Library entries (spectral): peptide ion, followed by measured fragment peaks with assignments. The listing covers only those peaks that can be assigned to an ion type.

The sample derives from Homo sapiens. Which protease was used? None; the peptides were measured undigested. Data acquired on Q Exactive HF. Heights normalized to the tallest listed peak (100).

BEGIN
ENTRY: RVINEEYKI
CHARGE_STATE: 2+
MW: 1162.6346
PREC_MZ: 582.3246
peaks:
[84.045, 20.2] [imm E-H2O] [84.081, 93.2] [imm K-NH3] [86.097, 47.2] [imm L/I] [87.056, 4.4] [imm N] [102.055, 12.9] [imm E]
[132.102, 5.7] [y1] [136.076, 37.8] [imm Y] [243.171, 4.2] [y2-NH3] [260.197, 19.3] [y2] [369.262, 4.1] [b3]
[423.261, 5.0] [y3] [483.304, 4.6] [b4] [612.347, 22.6] [b5] [713.393, 21.4] [a6] [741.390, 100.0] [b6]
[876.460, 33.1] [a7] [886.439, 4.3] [b7-H2O] [887.429, 3.1] [b7-NH3] [904.453, 80.6] [b7] [1032.542, 6.7] [b8]
END
Assignment confidence: 99%

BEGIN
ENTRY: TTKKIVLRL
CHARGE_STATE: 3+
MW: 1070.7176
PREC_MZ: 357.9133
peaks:
[84.082, 20.0] [imm K-NH3] [86.097, 100.0] [imm L/I] [132.102, 7.7] [y1] [157.098, 2.4] [b3-H2O++] [175.108, 6.3] [a2]
[203.103, 3.0] [b2] [230.151, 4.0] [b4++] [288.204, 3.9] [y2] [401.288, 22.2] [y3] [459.294, 2.9] [b4]
[500.356, 29.7] [y4] [613.442, 13.1] [y5] [741.533, 12.7] [y6]
END
Assignment confidence: 99%

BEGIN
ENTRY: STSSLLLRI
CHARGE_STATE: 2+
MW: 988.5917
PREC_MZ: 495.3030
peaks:
[86.097, 83.7] [imm L/I] [161.092, 41.6] [a2] [171.077, 24.2] [b2-H2O] [173.129, 46.7] [internal SL-CO] [189.087, 49.1] [b2]
[201.123, 25.3] [internal SL] [258.109, 18.1] [b3-H2O] [288.204, 9.6] [y2] [345.140, 8.1] [b4-H2O] [401.287, 38.8] [y3]
[514.372, 82.6] [y4] [627.457, 34.0] [y5] [714.489, 41.0] [y6] [801.521, 100.0] [y7]
END
Assignment confidence: 99%

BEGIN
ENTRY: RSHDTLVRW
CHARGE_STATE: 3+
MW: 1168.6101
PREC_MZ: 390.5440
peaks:
[86.097, 62.2] [imm L/I] [88.040, 31.0] [imm D] [110.072, 24.2] [imm H] [361.198, 22.8] [y2] [381.200, 42.6] [b3]
[460.268, 68.9] [y3] [496.228, 28.1] [b4] [573.350, 100.0] [y4] [674.400, 68.7] [y5] [789.420, 24.3] [y6]
END
Assignment confidence: 99%

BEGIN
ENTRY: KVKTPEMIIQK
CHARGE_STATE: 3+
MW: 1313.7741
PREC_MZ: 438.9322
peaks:
[101.072, 12.4] [imm Q] [102.056, 7.3] [imm E] [104.054, 9.0] [imm M] [129.103, 100.0] [y1-H2O] [130.087, 13.7] [y1-NH3]
[147.114, 13.7] [y1] [228.172, 5.2] [b2] [257.162, 8.0] [y2-H2O] [258.146, 16.0] [y2-NH3] [275.173, 7.1] [y2]
[356.267, 5.2] [b3] [358.146, 4.2] [internal PEM] [388.256, 9.1] [y3] [501.342, 11.8] [y4] [632.384, 8.7] [y5]
[761.423, 7.7] [y6] [858.476, 8.9] [y7] [959.531, 7.4] [y8]
END
Assignment confidence: 99%

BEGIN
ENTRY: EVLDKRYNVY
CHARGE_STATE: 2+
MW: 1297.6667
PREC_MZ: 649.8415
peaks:
[102.055, 9.3] [a1] [136.076, 24.9] [imm Y] [182.081, 16.0] [y1] [201.124, 100.0] [a2] [211.108, 11.9] [b2-H2O]
[229.119, 43.6] [b2] [281.149, 12.5] [y2] [421.730, 5.0] [y6++] [640.834, 13.6] [precursor-H2O++] [714.356, 7.8] [y5]
[842.455, 47.3] [y6] [957.478, 30.8] [y7] [1070.564, 47.4] [y8] [1298.671, 33.3] [precursor]
END
Assignment confidence: 99%